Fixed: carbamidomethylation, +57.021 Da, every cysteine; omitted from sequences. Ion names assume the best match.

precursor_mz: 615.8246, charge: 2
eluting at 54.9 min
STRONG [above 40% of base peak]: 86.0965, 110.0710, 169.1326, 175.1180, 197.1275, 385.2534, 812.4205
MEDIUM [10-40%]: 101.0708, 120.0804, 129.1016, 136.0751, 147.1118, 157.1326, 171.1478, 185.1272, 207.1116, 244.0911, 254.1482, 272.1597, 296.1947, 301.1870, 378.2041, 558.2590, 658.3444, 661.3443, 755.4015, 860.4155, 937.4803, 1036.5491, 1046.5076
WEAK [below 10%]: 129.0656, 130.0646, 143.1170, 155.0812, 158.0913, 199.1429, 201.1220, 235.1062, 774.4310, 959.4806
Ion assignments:
| m/z | ion |
|---|---|
| 175.1180 | y1 +R |
| 385.2534 | y3 +PL |
| 658.3444 | y6 +SAD |
| 755.4015 | y7 +P |
| 378.2041 | y7^2+ |
| 812.4205 | y8 +G |
| 959.4806 | y9 +F |
| 1046.5076 | y10 +S |
| 185.1272 | b2 +LA |
| 272.1597 | b3 +S |
| 158.0913 | y1-NH3 |
| 254.1482 | b3-H2O |
| 157.1326 | a2 |
| 155.0812 | int. GP |
| 207.1116 | int. SF-CO |
| 235.1062 | int. SF |
| 86.0965 | L/I immonium |
| 120.0804 | F immonium |
Best candidate: LASFGPSADPLR (confident, 99%)
Elemental formula: C55H87N15O17
Calculated monoisotopic mass: 1229.6404 Da
Cleavages seen: 7 of 11
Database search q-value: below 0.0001

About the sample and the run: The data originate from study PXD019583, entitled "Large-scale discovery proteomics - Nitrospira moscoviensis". Sample from Nitrospira moscoviensis. Sample conditions: run type: fraction series; strain: M-1; genome: NZ_CP011801.1; material: cells; medium: NOB mineral salts medium with nitrite; setting: membrane bioreactor, steady state; extract: soluble protein fraction, high pH reversed-phase fractionated; fraction: high pH fraction 6. Proteolysis: trypsin. The instrument in this experiment was Q Exactive.